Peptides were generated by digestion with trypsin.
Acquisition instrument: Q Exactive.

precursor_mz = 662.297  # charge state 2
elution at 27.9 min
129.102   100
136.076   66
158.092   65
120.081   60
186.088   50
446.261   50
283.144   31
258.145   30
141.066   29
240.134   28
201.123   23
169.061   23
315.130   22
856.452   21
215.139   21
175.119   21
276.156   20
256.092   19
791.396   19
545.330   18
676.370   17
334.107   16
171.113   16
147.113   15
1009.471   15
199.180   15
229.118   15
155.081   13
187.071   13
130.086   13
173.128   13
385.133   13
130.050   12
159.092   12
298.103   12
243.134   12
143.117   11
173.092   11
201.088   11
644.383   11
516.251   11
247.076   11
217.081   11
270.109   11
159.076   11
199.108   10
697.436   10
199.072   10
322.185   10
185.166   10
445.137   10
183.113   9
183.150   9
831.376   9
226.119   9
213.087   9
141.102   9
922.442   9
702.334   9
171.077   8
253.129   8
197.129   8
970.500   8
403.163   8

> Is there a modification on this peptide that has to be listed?
No.

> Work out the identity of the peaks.
y1 = 147.113, y2 = 276.156, y4 = 446.261, y5 = 545.330, y6 = 676.370, y7 = 791.396, y8 = 922.442, y9 = 1009.471, b2 = 186.088, b3 = 315.130, y1-H2O = 129.102, y1-NH3 = 130.086, y2-H2O = 258.145, b2-NH3 = 169.061, b3-NH3 = 298.103, b4-NH3 = 385.133, a2 = 158.092, internal SMD = 334.107, internal DMVG = 403.163

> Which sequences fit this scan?
1. NAESMDMVGIEK: 99%

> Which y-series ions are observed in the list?
y1, y2, y4, y5, y6, y7, y8 and y9.

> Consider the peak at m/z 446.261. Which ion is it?
For m/z 446.261, the assignment is y4: the last 4 residues (GIEK), charge 1+.